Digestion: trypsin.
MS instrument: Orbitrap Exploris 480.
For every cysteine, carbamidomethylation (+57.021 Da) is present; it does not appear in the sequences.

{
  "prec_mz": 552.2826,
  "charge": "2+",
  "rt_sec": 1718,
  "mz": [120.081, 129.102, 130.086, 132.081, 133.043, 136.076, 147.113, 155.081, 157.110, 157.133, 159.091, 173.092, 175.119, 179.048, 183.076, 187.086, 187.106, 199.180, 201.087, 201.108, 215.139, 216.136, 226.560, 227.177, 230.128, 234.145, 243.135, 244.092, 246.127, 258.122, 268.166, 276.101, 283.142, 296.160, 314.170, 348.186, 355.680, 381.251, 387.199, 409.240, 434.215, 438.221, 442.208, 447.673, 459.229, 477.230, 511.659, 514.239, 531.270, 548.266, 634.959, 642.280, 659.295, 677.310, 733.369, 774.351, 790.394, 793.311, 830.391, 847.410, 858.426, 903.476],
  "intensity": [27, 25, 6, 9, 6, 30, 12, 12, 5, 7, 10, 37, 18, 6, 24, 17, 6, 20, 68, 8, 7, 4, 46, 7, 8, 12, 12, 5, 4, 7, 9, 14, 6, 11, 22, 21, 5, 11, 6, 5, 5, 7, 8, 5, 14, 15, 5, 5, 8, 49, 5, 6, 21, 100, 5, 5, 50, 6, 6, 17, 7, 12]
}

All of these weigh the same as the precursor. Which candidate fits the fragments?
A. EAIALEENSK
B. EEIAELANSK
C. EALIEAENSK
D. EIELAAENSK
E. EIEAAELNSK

(C)
Matched b and y ions per candidate: 8 for A, 3 for B, 10 for C, 6 for D and 4 for E.

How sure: confident, 99%
Labelled peaks: y1-H2O = 129.102, y1-NH3 = 130.086, y1 = 147.113, a2 = 173.092, b2-H2O = 183.076, internal LI-CO = 199.180, b2 = 201.087, internal IE-CO = 215.139, y2-H2O = 216.136, internal LI = 227.177, y2 = 234.145, internal IE = 243.135, internal EN = 244.092, b3-H2O = 296.160, b3 = 314.170, y3 = 348.186, b4-H2O = 409.240, y4 = 477.230, y5 = 548.266, y6-H2O = 659.295, y6 = 677.310, y7 = 790.394, y8 = 903.476